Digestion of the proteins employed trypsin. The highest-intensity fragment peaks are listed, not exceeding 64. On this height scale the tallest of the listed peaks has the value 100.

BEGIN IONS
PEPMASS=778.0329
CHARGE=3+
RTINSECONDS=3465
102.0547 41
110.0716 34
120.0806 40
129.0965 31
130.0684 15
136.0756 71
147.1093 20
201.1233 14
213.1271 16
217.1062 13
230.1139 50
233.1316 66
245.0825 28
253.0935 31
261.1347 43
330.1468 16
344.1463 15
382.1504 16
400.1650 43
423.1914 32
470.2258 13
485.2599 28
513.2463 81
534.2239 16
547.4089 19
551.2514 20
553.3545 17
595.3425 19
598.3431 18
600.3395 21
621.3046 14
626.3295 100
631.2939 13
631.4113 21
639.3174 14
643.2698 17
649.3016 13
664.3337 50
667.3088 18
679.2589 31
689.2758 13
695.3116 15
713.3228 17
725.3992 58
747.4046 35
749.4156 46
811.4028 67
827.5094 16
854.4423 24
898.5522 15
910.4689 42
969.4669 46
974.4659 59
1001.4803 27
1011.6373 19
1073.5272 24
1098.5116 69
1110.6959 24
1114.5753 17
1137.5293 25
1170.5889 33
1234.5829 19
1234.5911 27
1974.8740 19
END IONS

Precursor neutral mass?
2331.077 Da, i.e. (m/z − 1.00728) × 3.

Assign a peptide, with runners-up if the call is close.
HDFIIVEDEPYYFLQM(+15.99)EK - 99%

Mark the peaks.
102.0547 = immonium E, 110.0716 = immonium H, 120.0806 = immonium F, 130.0684 = y_2-NH3++, 136.0756 = immonium Y, 253.0935 = b_2, 344.1463 = internal VED, 382.1504 = b_3-H2O, 400.1650 = b_3, 423.1914 = y_3, 513.2463 = b_4, 534.2239 = y_4-NH3, 551.2514 = y_4, 600.3395 = y_5-CH4SO, 626.3295 = b_5, 664.3337 = y_5, 725.3992 = b_6, 747.4046 = y_6-CH4SO, 811.4028 = y_6, 854.4423 = b_7, 910.4689 = y_7-CH4SO, 969.4669 = b_8, 974.4659 = y_7, 1073.5272 = y_8-CH4SO, 1098.5116 = b_9, 1137.5293 = y_8, 1170.5889 = y_9-CH4SO, 1234.5829 = y_9